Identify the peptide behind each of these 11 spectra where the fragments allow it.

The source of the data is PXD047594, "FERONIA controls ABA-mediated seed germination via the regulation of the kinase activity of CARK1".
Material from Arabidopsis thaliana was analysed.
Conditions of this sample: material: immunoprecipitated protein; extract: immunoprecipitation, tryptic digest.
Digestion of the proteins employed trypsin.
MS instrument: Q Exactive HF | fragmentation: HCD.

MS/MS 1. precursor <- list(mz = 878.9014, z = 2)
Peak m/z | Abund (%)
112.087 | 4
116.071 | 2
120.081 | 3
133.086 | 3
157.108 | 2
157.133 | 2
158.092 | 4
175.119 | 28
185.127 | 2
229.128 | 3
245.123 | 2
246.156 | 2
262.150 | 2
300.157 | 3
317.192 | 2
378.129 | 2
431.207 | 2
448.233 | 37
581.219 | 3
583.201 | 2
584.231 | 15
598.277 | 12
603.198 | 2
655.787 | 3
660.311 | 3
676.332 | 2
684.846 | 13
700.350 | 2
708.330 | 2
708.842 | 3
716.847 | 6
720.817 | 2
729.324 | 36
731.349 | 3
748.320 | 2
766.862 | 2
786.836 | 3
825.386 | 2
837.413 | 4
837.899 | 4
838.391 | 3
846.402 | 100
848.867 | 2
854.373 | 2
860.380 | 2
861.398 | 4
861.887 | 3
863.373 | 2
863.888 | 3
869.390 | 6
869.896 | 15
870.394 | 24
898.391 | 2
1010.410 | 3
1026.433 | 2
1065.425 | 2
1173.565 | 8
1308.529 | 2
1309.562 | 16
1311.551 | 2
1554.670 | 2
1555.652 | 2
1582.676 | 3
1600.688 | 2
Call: unknown

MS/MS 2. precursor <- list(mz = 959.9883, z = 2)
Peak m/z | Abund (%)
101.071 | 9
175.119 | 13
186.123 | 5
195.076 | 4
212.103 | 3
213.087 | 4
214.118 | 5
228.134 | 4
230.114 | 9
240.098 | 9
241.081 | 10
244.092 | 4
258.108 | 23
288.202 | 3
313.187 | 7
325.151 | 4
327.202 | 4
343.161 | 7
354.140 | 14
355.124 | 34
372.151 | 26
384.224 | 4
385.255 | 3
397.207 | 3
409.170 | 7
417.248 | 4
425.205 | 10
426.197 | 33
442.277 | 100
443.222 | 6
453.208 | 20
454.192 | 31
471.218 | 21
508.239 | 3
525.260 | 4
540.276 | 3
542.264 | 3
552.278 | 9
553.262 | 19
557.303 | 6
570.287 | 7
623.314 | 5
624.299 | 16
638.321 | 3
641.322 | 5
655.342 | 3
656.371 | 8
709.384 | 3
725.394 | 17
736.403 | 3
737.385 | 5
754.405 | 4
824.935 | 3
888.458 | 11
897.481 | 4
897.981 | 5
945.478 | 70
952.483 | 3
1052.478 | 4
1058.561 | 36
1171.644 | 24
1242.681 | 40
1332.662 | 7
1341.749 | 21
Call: no confident match

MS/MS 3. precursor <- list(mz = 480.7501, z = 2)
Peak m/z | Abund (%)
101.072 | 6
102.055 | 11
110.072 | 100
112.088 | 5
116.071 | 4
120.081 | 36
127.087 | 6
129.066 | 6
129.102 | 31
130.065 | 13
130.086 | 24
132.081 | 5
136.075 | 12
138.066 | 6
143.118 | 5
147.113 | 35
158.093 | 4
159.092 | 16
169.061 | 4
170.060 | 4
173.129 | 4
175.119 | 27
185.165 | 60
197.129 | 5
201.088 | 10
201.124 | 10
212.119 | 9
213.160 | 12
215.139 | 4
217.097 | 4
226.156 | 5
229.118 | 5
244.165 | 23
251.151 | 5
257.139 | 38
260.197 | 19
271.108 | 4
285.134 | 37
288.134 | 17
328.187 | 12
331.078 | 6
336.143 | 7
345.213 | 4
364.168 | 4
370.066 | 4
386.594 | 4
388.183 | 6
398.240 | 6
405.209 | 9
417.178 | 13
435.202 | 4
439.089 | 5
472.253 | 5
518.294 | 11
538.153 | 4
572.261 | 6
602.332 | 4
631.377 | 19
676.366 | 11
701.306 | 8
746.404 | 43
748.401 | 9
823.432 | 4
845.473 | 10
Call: HFS(-h2o)FAEIK 85%; else none of these 15%
Molecular formula: C47H65N11O11
Matched peaks: y1 147.113, y2 260.197, y6 676.366, y7 823.432, b2 285.134, b5 572.261, b6 701.306, y1-H2O 129.102, y1-NH3 130.086, b3-H2O 336.143, a2 257.139, S(-h2o)FA internal 288.134, FS(-h2o)F internal 364.168, S(-h2o)FAE internal 417.178, FS(-h2o)FA internal 435.202, imm. E 102.055, imm. H 110.072, imm. F 120.081

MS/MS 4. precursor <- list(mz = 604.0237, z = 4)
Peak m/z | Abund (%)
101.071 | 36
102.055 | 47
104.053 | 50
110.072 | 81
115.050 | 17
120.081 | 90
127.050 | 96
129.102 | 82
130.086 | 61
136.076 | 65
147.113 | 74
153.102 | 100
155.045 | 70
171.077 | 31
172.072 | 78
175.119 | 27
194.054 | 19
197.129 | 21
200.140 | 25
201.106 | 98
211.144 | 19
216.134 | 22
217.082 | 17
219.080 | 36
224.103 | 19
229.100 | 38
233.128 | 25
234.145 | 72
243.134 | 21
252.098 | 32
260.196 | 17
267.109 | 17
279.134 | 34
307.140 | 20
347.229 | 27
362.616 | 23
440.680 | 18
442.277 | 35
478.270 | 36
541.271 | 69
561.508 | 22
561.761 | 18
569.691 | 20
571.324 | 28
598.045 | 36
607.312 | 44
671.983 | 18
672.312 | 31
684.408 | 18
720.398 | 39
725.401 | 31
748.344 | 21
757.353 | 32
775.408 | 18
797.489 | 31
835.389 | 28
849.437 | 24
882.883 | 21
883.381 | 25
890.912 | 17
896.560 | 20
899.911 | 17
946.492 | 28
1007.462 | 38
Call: GNPMSEQGVHEFQTEIEMLSK, carrying a sodium ion in place of a proton (+21.982 Da) at an undetermined site 90%
Matched peaks: y1 147.113, y2 234.145, y3 347.229, y4 478.270, y5 607.312, y6 720.398, y12 2+ 757.353, y14 2+ 835.389, y17 2+ 1007.462, y17 3+ 671.983, b2 172.072, y1-H2O 129.102, y1-NH3 130.086, y2-H2O 216.134, y12-H2O 2+ 748.344, y15-NH3 2+ 890.912, b2-NH3 155.045, b3-NH3 252.098, imm. Q 101.071, imm. E 102.055, imm. M 104.053, imm. H 110.072, imm. F 120.081, y17 3+ M+1 672.312

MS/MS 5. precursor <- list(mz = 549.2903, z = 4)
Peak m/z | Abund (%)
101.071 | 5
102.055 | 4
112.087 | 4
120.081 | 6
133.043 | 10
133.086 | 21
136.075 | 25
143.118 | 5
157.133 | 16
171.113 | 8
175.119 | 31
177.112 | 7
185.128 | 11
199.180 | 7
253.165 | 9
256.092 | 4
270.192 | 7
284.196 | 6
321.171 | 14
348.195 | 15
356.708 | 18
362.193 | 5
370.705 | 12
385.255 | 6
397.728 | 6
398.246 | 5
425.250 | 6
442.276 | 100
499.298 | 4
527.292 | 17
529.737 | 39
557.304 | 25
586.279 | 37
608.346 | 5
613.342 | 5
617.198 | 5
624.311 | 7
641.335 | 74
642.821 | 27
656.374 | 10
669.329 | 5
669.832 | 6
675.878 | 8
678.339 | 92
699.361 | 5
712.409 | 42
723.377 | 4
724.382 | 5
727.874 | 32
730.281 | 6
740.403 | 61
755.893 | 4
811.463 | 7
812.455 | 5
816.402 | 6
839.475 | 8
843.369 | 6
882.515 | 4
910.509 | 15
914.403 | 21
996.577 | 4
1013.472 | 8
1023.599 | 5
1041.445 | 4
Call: no confident match

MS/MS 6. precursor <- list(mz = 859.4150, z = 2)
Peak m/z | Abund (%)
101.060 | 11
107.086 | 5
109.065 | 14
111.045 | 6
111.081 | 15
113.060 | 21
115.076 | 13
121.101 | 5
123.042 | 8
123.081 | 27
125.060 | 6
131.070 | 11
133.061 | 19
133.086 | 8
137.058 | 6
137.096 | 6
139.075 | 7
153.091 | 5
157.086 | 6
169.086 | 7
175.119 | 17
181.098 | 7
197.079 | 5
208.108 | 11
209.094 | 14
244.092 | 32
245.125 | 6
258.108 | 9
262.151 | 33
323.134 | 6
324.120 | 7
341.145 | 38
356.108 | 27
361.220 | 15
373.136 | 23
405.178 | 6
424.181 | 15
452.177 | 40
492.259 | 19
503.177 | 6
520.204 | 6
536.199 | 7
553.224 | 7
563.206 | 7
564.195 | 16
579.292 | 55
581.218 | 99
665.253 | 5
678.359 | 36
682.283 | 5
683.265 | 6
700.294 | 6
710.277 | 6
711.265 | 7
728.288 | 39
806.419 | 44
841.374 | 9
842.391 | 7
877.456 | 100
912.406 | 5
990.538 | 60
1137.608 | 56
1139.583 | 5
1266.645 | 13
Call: QPN(-nh3)EEFLAQVSMVSR 65%; else Q(-nh3)PNEEFLAQVSMVSR 10%; else none of these 25%
Same sequence; the site is what is uncertain.
Matched peaks (top candidate): y1 175.119, y2 262.151, y3 361.220, y4 492.259, y5 579.292, y6 678.359, y7 806.419, y8 877.456, y9 990.538, y10 1137.608, y11 1266.645, b3 323.134, b4 452.177, b5 581.218, b6 728.288, b7 841.374, b8 912.406, y2-NH3 245.125, b2-H2O 208.108, b2-NH3 209.094, b5-H2O 563.206, b5-NH3 564.195, b6-H2O 710.277, b6-NH3 711.265, a4 424.181, a5 553.224, a6 700.294, PN(-nh3)E internal 324.120, N(-nh3)EE internal 356.108, SMVS internal 405.178, N(-nh3)EEF internal 503.177

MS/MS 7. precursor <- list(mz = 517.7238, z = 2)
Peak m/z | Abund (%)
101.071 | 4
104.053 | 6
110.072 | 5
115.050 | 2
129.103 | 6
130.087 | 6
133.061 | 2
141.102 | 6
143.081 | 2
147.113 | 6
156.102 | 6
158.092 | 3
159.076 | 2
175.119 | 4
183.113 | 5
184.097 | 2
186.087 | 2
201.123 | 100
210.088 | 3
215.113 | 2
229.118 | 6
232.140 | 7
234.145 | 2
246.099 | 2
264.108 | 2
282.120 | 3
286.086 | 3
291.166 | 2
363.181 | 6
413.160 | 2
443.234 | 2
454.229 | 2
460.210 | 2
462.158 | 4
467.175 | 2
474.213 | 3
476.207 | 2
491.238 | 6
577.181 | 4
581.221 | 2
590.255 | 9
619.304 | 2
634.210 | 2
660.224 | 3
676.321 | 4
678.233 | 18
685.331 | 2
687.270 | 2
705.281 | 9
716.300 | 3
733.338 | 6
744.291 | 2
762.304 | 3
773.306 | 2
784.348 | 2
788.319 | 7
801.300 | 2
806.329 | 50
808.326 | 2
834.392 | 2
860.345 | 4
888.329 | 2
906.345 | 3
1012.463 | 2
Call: DITDNYGSK with a sodium ion in place of a proton (+21.982 Da) (unlocalised) 90%
Matched peaks: y1 147.113, y2 234.145, y3 291.166, y4 454.229, y6 705.281, y7 806.329, y8 2+ 460.210, b2 229.118, b4 467.175, b5 581.221, b7 801.300, b8 888.329, y1-H2O 129.103, y1-NH3 130.087, y6-H2O 687.270, y7-H2O 788.319, a2 201.123, a7 773.306, a8 860.345

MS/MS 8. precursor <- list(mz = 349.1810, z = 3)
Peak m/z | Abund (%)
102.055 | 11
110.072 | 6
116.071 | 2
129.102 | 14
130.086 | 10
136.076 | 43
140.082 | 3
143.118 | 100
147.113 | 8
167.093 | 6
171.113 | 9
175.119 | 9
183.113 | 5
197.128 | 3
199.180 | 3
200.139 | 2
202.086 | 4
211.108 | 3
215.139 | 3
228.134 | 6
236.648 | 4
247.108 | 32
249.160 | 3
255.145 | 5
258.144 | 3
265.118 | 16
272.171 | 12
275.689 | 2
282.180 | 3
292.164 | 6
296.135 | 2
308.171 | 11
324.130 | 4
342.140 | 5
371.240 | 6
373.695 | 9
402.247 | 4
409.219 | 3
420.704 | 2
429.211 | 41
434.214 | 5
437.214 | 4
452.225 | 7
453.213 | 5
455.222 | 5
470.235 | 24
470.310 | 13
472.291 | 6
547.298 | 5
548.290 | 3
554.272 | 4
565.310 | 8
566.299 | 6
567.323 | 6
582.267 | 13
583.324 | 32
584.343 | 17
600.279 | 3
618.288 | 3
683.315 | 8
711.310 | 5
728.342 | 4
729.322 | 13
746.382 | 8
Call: GLEYLH(cam)EK 75%; else none of these 25%
Matched peaks: y1 147.113, y3 470.235, y4 583.324, y4 2+ 292.164, y5 746.382, y5 2+ 373.695, b2 171.113, y1-H2O 129.102, y1-NH3 130.086, y2-H2O 258.144, y3-H2O 452.225, y3-NH3 453.213, y4-H2O 565.310, y4-NH3 566.299, y6-H2O 2+ 429.211, a2 143.118, H(cam)E-CO internal 296.135, LH(cam) internal 308.171, H(cam)E internal 324.130, LH(cam)E internal 437.214, EYLH(cam) internal 600.279, imm. E 102.055, imm. H 110.072, imm. Y 136.076

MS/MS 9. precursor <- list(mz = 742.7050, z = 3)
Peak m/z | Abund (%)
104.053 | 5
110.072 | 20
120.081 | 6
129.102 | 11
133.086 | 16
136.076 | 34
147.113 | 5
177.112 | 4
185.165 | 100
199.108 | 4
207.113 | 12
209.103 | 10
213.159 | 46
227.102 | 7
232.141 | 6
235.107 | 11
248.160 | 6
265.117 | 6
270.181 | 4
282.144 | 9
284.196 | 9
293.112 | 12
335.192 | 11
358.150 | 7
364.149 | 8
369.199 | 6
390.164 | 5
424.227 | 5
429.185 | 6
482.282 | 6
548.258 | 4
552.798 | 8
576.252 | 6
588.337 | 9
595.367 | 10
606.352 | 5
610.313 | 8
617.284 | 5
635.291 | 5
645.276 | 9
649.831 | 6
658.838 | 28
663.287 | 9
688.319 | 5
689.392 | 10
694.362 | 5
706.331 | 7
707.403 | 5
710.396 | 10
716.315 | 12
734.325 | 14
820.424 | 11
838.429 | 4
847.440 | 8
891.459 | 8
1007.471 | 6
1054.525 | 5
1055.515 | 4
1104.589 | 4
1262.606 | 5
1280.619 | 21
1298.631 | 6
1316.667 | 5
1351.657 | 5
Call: unidentified

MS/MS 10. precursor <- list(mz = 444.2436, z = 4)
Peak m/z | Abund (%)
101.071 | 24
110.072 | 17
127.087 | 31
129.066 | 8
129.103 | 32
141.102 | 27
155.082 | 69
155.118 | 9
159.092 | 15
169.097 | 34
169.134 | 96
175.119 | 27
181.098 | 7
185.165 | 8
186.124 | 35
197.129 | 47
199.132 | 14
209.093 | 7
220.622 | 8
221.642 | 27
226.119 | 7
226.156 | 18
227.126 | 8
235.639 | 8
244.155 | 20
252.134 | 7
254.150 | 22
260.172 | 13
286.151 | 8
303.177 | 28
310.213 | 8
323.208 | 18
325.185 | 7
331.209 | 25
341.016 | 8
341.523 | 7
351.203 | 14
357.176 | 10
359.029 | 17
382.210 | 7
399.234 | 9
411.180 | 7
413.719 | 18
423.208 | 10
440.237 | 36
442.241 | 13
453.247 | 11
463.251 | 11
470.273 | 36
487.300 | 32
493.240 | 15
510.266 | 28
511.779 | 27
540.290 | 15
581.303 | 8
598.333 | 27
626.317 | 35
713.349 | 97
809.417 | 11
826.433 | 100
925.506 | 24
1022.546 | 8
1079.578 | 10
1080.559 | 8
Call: GVK(cam)GAQPGPVLSWHQR 50%; else (cam)-GVKGAQPGPVLSWHQR 25%; else none of these 25%
Same sequence; the site is what is uncertain.
Matched peaks (top candidate): y1 175.119, y2 303.177, y3 440.237, y3 2+ 220.622, y4 626.317, y5 713.349, y5 2+ 357.176, y6 826.433, y6 2+ 413.719, y7 925.506, y7 2+ 463.251, y8 1022.546, y8 2+ 511.779, y8 3+ 341.523, y9 1079.578, y9 2+ 540.290, b4 399.234, b5 470.273, b5 2+ 235.639, b6 598.333, y2-NH3 286.151, y3-NH3 423.208, y6-NH3 809.417, b3-NH3 325.185, b4-NH3 382.210, b5-NH3 453.247, b5-NH3 2+ 227.126, b6-NH3 581.303, a2 129.103, PG-CO internal 127.087, GA internal 129.066, PG internal 155.082, PV-CO internal 169.134, PV internal 197.129, QP internal 226.119, PGP internal 252.134, GPV internal 254.150, PVL internal 310.213, PGPV internal 351.203, SWH internal 411.180, K(cam)GAQ internal 442.241, imm. Q 101.071, imm. H 110.072, imm. W 159.092

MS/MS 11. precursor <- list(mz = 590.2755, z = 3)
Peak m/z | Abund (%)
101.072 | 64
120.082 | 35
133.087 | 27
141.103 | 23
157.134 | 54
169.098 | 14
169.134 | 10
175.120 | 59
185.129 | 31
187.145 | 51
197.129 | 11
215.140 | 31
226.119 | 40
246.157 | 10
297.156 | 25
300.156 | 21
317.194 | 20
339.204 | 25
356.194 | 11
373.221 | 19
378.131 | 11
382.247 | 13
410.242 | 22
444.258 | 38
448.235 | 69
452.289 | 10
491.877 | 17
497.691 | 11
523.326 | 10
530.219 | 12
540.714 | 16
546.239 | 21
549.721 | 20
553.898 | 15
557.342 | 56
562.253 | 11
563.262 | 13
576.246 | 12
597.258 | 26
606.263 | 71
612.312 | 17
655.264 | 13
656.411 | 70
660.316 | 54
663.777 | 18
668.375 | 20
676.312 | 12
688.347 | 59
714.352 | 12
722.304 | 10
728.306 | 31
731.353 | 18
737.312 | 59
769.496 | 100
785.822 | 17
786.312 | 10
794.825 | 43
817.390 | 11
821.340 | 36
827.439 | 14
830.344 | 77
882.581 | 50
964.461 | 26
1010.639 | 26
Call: IADFN(deam)LSNQSPDM(ox)AAR as its M+2 isotope 50%; else IADFNLSNQSP(ox)DMAAR as its M+3 isotope 10%; else none of these 40%
Matched peaks (top candidate): y1 175.120, y2 246.157, y3 317.194, y6 676.312, b2 185.129, b3 300.156, b5 562.253, y6-CH4SO 612.312, a2 157.134, imm. Q 101.072, imm. F 120.082